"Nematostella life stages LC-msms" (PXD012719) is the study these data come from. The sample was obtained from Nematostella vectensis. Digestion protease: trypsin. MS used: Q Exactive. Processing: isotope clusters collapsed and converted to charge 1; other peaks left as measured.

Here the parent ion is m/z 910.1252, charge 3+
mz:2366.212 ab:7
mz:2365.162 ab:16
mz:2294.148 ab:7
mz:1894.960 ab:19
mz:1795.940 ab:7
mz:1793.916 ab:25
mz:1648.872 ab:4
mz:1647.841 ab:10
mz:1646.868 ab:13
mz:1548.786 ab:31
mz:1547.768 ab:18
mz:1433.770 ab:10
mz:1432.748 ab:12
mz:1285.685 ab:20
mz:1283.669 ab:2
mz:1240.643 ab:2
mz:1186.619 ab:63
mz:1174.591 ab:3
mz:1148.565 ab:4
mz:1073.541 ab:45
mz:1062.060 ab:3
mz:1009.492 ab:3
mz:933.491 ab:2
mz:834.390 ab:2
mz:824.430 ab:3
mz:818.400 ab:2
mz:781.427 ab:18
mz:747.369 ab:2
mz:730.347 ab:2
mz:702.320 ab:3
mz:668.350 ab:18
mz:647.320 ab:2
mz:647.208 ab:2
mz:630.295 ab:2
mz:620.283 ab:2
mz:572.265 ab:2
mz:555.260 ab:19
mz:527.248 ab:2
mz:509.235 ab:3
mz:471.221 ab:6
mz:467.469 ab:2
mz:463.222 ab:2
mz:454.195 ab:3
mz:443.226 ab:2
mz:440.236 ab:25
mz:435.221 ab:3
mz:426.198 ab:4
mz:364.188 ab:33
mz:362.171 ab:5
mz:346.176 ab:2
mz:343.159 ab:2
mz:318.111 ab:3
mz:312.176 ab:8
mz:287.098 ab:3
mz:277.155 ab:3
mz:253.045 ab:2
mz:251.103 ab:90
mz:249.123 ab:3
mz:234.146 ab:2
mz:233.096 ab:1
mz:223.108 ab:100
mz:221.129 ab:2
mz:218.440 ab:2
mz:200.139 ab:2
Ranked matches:
- SYLAGDNLTFVDFVLYELLDQHR [0.99]
Chemical formula: C126H186N30O38
Theoretical neutral mass: 2727.3544 Da
Precursor error: -0.2 ppm
Bonds covered: 16 of 22
From protein: glutathione transferase (NEMVEDRAFT_v1g184426, A7S183)
Precursor neutral mass: 2727.354 Da
Fragment annotation:
312.176,y2+
440.236,y3+
555.260,y4+
668.350,y5+
781.427,y6+
1073.541,y8+
1186.619,y9+
1285.685,y10+
1432.748,y11+
1547.768,y12+
1646.868,y13+
1793.916,y14+
1894.960,y15+
2294.148,y19+
2365.162,y20+
251.103,b2+
364.188,b3+
435.221,b4+
834.390,b8+
1174.591,y20-NH3++
233.096,b2-H2O+
346.176,b3-H2O+
223.108,a2+
221.129,TF-CO internal
249.123,TF internal
277.155,YL internal
287.098,GDN internal
343.159,DNL internal
362.171,FVD internal
509.235,FVDF internal